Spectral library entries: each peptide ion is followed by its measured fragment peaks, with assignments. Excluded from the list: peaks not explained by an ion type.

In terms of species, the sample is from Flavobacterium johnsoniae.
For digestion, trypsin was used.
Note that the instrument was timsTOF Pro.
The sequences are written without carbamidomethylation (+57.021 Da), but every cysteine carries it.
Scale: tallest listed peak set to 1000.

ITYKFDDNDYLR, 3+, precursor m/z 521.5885
288.204|176 y2
451.268|336 y3
566.297|117 y4
584.764|92 y9-17^2
666.294|133 y10-17^2
674.818|367 y10^2
680.340|116 y5
725.333|1000 y11^2
910.389|305 y7
1040.426|89 y8-17
1057.461|344 y8
1185.556|730 y9
ID confidence: 99%